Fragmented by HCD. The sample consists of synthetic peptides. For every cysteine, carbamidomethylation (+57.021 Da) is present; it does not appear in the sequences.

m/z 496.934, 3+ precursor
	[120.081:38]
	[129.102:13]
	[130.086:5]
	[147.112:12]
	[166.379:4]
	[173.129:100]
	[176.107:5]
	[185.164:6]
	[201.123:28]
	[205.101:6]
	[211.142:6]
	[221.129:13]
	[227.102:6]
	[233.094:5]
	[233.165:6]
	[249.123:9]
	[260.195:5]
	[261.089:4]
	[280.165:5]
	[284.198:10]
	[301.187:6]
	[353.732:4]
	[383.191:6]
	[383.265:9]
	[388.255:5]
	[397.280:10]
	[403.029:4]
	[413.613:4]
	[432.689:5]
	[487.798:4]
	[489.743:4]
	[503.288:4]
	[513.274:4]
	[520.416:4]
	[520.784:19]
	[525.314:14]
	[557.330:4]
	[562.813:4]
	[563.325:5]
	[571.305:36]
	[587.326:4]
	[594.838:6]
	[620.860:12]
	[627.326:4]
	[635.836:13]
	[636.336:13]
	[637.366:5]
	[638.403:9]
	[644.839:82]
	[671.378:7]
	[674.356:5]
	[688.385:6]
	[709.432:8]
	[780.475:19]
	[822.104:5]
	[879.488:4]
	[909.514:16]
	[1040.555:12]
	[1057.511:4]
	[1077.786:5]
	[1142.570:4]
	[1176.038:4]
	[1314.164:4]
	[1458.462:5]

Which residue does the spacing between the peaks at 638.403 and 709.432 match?
Observed 71.029, residue mass 71.037, matched to alanine (A).

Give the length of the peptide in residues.
Number of residues: 13.

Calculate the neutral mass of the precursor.
A neutral mass of 1487.780 Da follows from (m/z − 1.00728) × 3.

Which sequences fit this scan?
SLFTMEAALHQLK
Est. probability: 0.99
Other contenders: none

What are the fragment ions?
y1 (147.112), y2 (260.195), y3 (388.255), y4 (525.314), y5 (638.403), y6 (709.432), y7 (780.475), y8 (909.514), y9 (1040.555), y9^2 (520.784), y10^2 (571.305), y11^2 (644.839), b2 (201.123), y1-18 (129.102), y1-17 (130.086), y11-18^2 (635.836), a2 (173.129), internal TM-28 (205.101), internal FT-28 (221.129), internal TM (233.094), internal FT (249.123), internal ME (261.089), imm(F) (120.081), y11-18^2 13C (636.336)

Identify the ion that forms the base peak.
mz=173.129; ion=a2; description=the first 2 residues (SL), charge 1+, minus CO

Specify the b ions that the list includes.
b2.